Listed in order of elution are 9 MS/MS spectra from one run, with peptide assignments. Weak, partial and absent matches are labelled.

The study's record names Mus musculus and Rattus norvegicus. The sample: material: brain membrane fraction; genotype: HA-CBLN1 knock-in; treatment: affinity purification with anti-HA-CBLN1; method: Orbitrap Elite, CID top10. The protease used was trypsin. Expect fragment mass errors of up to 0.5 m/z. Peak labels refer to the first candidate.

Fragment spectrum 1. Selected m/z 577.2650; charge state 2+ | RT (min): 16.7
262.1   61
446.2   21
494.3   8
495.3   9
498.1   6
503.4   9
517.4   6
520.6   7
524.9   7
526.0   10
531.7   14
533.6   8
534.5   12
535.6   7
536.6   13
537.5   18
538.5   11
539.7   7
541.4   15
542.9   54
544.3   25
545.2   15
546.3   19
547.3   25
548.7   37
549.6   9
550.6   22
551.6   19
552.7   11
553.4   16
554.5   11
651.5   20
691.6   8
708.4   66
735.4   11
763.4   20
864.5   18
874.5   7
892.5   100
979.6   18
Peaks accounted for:
- 651.5: y5
- 708.4: y6
- 864.5: y7
- 446.2: b4
- 503.4: b5
- 763.4: b7
- 892.5: b8
- 979.6: b9
- 874.5: b8-H2O
- 735.4: a7
- 262.1: y2 or a3
Proposed peptides: {"(fo)-SSSRGPYESR": "40%", "SS(fo)SRGPYESR": "35%", "SSS(fo)RGPYESR": "10%", "another sequence or form": "15%"}
Localization is not certain.
Source protein: Hornerin (HRNR, Q86YZ3)

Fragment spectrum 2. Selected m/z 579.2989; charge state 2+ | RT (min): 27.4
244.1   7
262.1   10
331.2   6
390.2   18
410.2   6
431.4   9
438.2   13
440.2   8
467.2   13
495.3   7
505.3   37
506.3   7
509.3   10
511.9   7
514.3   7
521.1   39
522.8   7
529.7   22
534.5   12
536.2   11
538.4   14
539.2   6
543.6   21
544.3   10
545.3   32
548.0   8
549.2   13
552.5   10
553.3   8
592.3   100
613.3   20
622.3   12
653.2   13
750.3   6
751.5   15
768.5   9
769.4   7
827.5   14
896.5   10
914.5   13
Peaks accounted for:
- 262.1: y2
- 390.2: y3
- 505.3: y4
- 592.3: y5
- 529.7: y9²⁺
- 438.2: b4
- 653.2: b6
- 768.5: b7
- 896.5: b8
- 244.1: y2-H2O
- 750.3: b7-H2O
- 410.2: a4
- 538.4: a5
- 506.3: y4+i
Proposed peptides: {"VD(-h2o)QLKSDQSR": "80%", "another sequence or form": "20%"}

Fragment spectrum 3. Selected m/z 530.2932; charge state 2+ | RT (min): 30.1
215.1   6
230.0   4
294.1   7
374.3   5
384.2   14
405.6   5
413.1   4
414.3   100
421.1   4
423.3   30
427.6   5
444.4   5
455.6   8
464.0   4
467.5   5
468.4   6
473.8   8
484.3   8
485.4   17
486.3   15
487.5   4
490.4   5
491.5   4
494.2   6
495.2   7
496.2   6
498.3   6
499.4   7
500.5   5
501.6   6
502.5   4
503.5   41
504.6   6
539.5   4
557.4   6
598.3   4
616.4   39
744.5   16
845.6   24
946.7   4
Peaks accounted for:
- 374.3: y4
- 503.5: y5
- 616.4: y6
- 744.5: y7
- 845.6: y8
- 423.3: y8²⁺
- 946.7: y9
- 473.8: y9²⁺
- 444.4: b4
- 557.4: b5
- 485.4: y5-H2O
- 414.3: y8-H2O²⁺
- 539.5: b5-H2O
- 504.6: y5+i
Proposed peptides: {"ITTQIT(fo)AGAR": "90%"}
Molecular formula: C44H78N14O16 | Mass error: -0.2 ppm | Backbone bonds with an ion: 6 of 9

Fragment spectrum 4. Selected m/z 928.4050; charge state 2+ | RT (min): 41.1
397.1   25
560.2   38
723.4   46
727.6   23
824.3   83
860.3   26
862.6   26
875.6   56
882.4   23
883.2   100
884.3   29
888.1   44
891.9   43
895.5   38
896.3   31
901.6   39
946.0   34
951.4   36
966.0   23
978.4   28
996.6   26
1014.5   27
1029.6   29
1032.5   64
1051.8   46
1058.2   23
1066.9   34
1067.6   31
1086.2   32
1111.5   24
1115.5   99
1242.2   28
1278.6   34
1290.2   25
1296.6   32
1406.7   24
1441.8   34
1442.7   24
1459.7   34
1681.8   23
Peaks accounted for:
- 397.1: y3
- 560.2: y4
- 723.4: y5
- 824.3: y6
- 895.5: y7
- 1111.5: y9
- 1032.5: b10
- 1296.6: b12
- 1459.7: b13
- 1681.8: b15
- 978.4: y8-H2O
- 1014.5: b10-H2O
- 1115.5: b11-H2O
- 1278.6: b12-H2O
Proposed peptides: {"LNSVTTEDTATYYC(triox)AR": "85%", "another sequence or form": "15%"}
Molecular formula: C76H118N20O32S | Mass error: +0.7 ppm | Backbone bonds with an ion: 7 of 15

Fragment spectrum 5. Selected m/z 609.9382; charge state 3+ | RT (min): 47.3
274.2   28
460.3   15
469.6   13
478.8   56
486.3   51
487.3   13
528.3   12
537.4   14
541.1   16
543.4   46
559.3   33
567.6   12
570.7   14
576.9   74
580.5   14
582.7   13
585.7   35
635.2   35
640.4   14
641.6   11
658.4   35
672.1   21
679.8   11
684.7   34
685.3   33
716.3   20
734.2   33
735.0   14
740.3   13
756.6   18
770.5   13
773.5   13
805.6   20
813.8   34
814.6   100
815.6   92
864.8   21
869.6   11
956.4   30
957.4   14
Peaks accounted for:
- 274.2: y2
- 486.3: y4
- 716.3: y6
- 956.4: y8
- 478.8: y8²⁺
- 528.3: y9²⁺
- 585.7: y10²⁺
- 635.2: y11²⁺
- 684.7: y12²⁺
- 734.2: y13²⁺
- 814.6: y14²⁺
- 864.8: y15²⁺
- 460.3: b4
- 559.3: b5
- 658.4: b6
- 773.5: b7
- 672.1: b12²⁺
- 469.6: y8-H2O²⁺
- 640.4: b6-H2O
- 487.3: y4+i
- 957.4: y8+i
Proposed peptides: {"VTC(cam)VVVDVSEDDPDVR + an aluminium ion in place of three protons (+23.958 Da) (site open)": "90%"}
Source protein: MAb 110 heavy chain (HC, A0A0F7QZE4)

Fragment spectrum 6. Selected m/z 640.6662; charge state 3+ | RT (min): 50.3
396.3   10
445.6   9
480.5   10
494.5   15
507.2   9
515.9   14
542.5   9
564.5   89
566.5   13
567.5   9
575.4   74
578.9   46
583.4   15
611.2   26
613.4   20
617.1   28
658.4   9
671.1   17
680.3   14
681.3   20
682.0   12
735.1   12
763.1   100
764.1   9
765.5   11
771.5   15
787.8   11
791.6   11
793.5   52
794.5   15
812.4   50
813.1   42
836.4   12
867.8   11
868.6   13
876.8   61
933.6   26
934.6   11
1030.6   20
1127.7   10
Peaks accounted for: no ion series assigned
Proposed peptides: unknown

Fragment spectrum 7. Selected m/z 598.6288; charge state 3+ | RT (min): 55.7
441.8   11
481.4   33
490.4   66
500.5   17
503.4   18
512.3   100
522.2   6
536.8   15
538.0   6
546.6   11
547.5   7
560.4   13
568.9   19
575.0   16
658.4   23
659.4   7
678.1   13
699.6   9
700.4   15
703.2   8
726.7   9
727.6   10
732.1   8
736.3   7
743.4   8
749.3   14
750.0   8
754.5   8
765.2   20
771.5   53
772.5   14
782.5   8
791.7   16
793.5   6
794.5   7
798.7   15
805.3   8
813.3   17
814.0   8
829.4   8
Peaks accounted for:
- 732.1: y6
- 829.4: y7
- 512.3: y9²⁺
- 568.9: y10²⁺
- 749.3: y13²⁺
- 813.3: y14²⁺
- 658.4: b6
- 771.5: b7
- 754.5: b7-NH3
- 659.4: b6+i
- 772.5: b7+i
Proposed peptides: {"APQVYVLPPPAEEMTK, carrying an aluminium ion in place of three protons (+23.958 Da) at an undetermined site": "40%", "another sequence or form": "60%"}

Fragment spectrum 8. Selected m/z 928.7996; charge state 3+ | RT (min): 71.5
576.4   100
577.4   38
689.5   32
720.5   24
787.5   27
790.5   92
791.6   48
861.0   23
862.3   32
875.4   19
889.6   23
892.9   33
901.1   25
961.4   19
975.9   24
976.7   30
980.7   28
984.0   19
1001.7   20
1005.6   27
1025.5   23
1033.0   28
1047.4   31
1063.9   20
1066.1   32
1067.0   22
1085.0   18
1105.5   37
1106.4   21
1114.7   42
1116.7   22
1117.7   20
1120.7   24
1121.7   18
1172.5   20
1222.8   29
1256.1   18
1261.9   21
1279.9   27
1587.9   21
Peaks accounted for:
- 576.4: y5
- 689.5: y6
- 790.5: y7
- 889.6: y8
- 976.7: y9
- 1120.7: y11
- 1587.9: y16
- 892.9: y18²⁺
- 1033.0: y21²⁺
- 1114.7: y22²⁺
- 1256.1: y25²⁺
- 720.5: b7
- 1001.7: b10
- 577.4: y5+i
- 791.6: y7+i
- 1121.7: y11+i
Proposed peptides: {"TTAPSVYPLAPVC(triox)GGTTGSSVTLGC(cam)LVK": "35%", "another sequence or form": "65%"}

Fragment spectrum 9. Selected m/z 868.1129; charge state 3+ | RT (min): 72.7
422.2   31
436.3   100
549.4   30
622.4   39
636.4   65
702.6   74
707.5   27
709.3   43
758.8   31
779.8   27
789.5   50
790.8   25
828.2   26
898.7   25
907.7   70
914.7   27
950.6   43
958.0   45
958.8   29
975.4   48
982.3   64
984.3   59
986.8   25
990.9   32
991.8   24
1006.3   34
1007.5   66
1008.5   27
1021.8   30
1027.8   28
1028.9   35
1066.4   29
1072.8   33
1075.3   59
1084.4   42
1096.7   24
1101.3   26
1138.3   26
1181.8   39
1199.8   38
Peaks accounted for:
- 436.3: y3
- 549.4: y4
- 636.4: y5
- 707.5: y6
- 950.6: y8
- 1007.5: y9
- 702.6: y13²⁺
- 907.7: y17²⁺
- 958.0: y18²⁺
- 1072.8: y20²⁺
- 1138.3: y21²⁺
- 1199.8: b11
- 984.3: b19²⁺
- 1027.8: b20²⁺
- 1084.4: b21²⁺
- 898.7: y17-H2O²⁺
- 1075.3: b21-H2O²⁺
- 789.5: b7 or b15-H2O²⁺
- 1008.5: y9+i
Proposed peptides: {"DVLMTQTPLSLPVSLGDQASISC(cam)R(me)": "80%", "DVLMTQTPLSLPVSLGD(me)QASISC(cam)R": "10%", "another sequence or form": "10%"}
Localization is not certain.